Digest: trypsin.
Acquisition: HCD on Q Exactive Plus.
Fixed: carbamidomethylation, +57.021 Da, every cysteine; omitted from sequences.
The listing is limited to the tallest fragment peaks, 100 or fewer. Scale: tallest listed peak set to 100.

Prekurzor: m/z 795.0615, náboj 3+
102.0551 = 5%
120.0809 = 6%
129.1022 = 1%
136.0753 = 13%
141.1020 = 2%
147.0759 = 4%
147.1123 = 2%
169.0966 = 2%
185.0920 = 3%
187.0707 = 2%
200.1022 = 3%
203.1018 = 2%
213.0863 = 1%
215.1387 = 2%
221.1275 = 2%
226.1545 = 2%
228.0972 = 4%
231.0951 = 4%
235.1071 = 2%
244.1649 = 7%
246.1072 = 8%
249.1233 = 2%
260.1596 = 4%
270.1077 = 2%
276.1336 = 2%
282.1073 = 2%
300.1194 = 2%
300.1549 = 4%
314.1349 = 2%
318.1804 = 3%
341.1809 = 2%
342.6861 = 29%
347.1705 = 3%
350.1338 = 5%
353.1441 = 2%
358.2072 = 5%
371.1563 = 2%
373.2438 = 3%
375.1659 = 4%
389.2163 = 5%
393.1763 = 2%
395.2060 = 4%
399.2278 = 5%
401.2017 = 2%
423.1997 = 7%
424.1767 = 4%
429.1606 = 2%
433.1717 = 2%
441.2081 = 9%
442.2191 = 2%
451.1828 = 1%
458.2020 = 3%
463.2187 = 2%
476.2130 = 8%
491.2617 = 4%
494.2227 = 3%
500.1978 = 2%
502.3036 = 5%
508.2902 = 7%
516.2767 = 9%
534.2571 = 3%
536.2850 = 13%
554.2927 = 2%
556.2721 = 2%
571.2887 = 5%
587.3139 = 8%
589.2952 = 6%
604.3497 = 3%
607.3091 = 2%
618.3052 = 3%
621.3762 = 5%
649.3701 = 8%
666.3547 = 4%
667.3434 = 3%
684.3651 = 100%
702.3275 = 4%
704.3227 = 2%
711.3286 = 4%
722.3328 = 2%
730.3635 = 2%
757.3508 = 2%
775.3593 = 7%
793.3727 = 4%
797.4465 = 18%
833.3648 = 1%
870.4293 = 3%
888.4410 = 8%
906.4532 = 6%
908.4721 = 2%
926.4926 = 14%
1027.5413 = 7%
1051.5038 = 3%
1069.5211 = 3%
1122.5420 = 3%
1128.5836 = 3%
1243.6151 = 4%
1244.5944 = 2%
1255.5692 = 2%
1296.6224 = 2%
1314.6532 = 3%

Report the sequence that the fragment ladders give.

The neutral mass of the precursor (m/z 795.0615, 3+) is 2382.163 Da.

y ladder from the C-terminus, baseline water + proton = 19.018:
y1 147.1123: +128.0945 = K
y2 244.1649: +97.0526 = P
y3 358.2072: +114.0423 = N
y5 516.2767: +158.0695 = a gap consistent with A + S, or G + T
y6 587.3139: +71.0372 = A
y7 684.3651: +97.0512 = P
y8 797.4465: +113.0814 = L/I
y9 926.4926: +129.0461 = E
y10 1027.5413: +101.0487 = T
y11 1128.5836: +101.0423 = T
y12 1243.6151: +115.0315 = D
y13 1314.6532: +71.0381 = A
What remains between the final y ion and the whole peptide (MH+)? 1068.52 = a gap, not read here

b series | from N-terminus | start H+ (1.007):
b? 246.1072: +245.0999 = a gap consistent with M + N
b? 393.1763: +147.0691 = F
b? 494.2227: +101.0464 = T
b? 607.3091: +113.0864 = L/I
b? 722.3328: +115.0237 = D
b? 793.3727: +71.0399 = A
b? 906.4532: +113.0805 = L/I
b? 1069.5211: +163.0679 = Y
b? 1255.5692: +186.0481 = a gap consistent with A + D, or E + G

These singly charged ions give only part of the sequence: (245.0999 Da)FTLDALYADTTELPA(158.0695 Da)NPK. L = Leu or Ile.

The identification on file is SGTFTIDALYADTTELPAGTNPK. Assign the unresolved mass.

- SGT: calculated 245.101, observed 245.0999
- GT: calculated 158.069, observed 158.0695
Peptide mass: 2382.159 Da (calculated).

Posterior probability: 0.99
Fragment annotation:
m/z 102.0551: imm(E)
m/z 120.0809: imm(F)
m/z 129.1022: y1-H2O
m/z 136.0753: imm(Y)
m/z 141.1020: int PA-CO
m/z 147.1123: y1
m/z 169.0966: int PA
m/z 185.0920: int TT-H2O
m/z 187.0707: int DA
m/z 203.1018: int TT
m/z 213.0863: int TE-H2O
m/z 215.1387: int TI
m/z 221.1275: y4-H2O²⁺
m/z 226.1545: y2-H2O
m/z 228.0972: b3-H2O
m/z 231.0951: int TE
m/z 235.1071: int YA
m/z 244.1649: y2
m/z 246.1072: b3
m/z 249.1233: int TF
m/z 300.1549: int IDA
m/z 341.1809: y3-NH3
m/z 342.6861: y7²⁺
m/z 350.1338: int YAD
m/z 358.2072: y3
m/z 375.1659: b4-H2O
m/z 393.1763: b4
m/z 399.2278: y8²⁺
m/z 401.2017: int TIDA
m/z 441.2081: int PAGTN
m/z 451.1828: int YADT
m/z 463.2187: int DALY
m/z 476.2130: b5-H2O
m/z 494.2227: b5
m/z 516.2767: y5
m/z 587.3139: y6
m/z 589.2952: b6-H2O
m/z 607.3091: b6
m/z 666.3547: y7-H2O
m/z 667.3434: y7-NH3
m/z 684.3651: y7
m/z 704.3227: b7-H2O
m/z 722.3328: b7
m/z 775.3593: b8-H2O
m/z 793.3727: b8
m/z 797.4465: y8
m/z 888.4410: b9-H2O
m/z 906.4532: b9
m/z 908.4721: y9-H2O
m/z 926.4926: y9
m/z 1027.5413: y10
m/z 1051.5038: b10-H2O
m/z 1069.5211: b10
m/z 1122.5420: b11-H2O
m/z 1128.5836: y11
m/z 1243.6151: y12
m/z 1255.5692: b12
m/z 1314.6532: y13